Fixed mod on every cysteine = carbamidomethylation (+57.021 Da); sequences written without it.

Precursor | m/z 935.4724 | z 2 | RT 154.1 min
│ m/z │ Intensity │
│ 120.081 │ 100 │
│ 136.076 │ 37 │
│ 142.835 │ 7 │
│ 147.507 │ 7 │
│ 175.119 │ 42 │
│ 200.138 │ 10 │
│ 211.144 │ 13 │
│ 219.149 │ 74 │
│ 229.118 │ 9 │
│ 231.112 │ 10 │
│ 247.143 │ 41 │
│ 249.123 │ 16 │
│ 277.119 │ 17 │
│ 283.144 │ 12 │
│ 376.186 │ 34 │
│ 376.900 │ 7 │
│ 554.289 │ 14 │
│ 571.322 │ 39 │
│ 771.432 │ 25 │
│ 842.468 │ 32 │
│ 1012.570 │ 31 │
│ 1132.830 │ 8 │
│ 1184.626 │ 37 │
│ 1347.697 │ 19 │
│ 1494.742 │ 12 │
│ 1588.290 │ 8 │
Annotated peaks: 175.119: y1 +R; 571.322: y5; 771.432: y7 +SL; 842.468: y8 +A; 1012.570: y10 +GL; 1184.626: y12 +GD; 1347.697: y13 +Y; 1494.742: y14 +F; 247.143: b2 +FV; 376.186: b3 +E; 554.289: y5-17; 219.149: a2; 211.144: int. LP; 229.118: int. VE; 249.123: int. EF-28; 277.119: int. EF; 120.081: immonium F; 136.076: immonium Y
Candidate: FVEFYGDGLASLPLADR [0.99]
Mods: none; Calculated mass: 1868.9309 Da; Mass error: -0.3 ppm; Cleavages seen: 9 of 16; Protein: Aconitate hydratase (acnA, B4EW11); Protein positions: 284-300; Observed mass: 1868.930 Da; Residues whose order the peaks leave open: F1-V2, G6-D7, G8-L9, S11-L12, P13-D16

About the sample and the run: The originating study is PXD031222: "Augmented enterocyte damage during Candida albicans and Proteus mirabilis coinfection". The study covers Candida albicans and Proteus mirabilis HI4320. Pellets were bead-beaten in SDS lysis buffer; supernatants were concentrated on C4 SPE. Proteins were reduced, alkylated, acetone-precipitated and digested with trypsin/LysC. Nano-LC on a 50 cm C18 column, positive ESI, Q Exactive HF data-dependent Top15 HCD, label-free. The sample: strain: HI4320; medium: KBM cell culture medium; treatment: none (unconditioned medium); time: 5 h. Digestion of the proteins employed trypsin. MS used: Q Exactive HF.